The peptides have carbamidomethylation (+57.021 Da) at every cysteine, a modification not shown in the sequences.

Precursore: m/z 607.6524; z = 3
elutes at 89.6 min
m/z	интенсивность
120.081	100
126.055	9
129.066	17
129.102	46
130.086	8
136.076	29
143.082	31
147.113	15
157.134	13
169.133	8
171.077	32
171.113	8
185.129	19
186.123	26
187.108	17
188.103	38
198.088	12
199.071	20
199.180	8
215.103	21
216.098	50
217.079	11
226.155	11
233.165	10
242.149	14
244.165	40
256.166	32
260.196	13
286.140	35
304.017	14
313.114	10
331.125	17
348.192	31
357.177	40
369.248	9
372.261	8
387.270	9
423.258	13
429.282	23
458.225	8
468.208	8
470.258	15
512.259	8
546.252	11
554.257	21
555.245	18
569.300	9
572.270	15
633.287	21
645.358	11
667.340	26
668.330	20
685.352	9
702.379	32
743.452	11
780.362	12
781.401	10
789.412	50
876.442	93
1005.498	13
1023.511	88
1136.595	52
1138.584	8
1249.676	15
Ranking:
1. NTDVAAILFSSGSEGKPK 0.99
Mods: none; Formula: C79H129N21O28; Theoretical neutral mass: 1819.9316 Da; Precursor error: +2.1 ppm; Bond coverage: 13 of 17; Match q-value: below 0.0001; Neutral mass: 1819.935 Da
Fragment assignments: [(147.113, "y1+"), (244.165, "y2+"), (372.261, "y3+"), (429.282, "y4+"), (645.358, "y6+"), (702.379, "y7+"), (789.412, "y8+"), (876.442, "y9+"), (1023.511, "y10+"), (512.259, "y10++"), (1136.595, "y11+"), (1249.676, "y12+"), (216.098, "b2+"), (331.125, "b3+"), (572.270, "b6+"), (685.352, "b7+"), (129.102, "y1-H2O+"), (130.086, "y1-NH3+"), (226.155, "y2-H2O+"), (1005.498, "y10-H2O+"), (198.088, "b2-H2O+"), (199.071, "b2-NH3+"), (313.114, "b3-H2O+"), (554.257, "b6-H2O+"), (555.245, "b6-NH3+"), (667.340, "b7-H2O+"), (668.330, "b7-NH3+"), (188.103, "a2+"), (143.082, "internal AA"), (157.134, "internal AI-CO"), (171.113, "internal VA"), (185.129, "internal AI"), (186.123, "internal GK"), (187.108, "internal DV-CO"), (215.103, "internal DV"), (242.149, "internal VAA"), (256.166, "internal AAI"), (286.140, "internal DVA"), (348.192, "internal LFS"), (357.177, "internal DVAA"), (369.248, "internal AAIL"), (120.081, "imm(F)")]

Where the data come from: The biological source of the sample is Helicobacter cinaedi CCUG 18818 = ATCC BAA-847. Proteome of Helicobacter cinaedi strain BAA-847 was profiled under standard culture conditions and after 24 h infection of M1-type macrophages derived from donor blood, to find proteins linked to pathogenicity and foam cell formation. The sample: strain: ATCC BAA-847. Digestion enzyme: trypsin. Analysis was carried out on Q Exactive HF.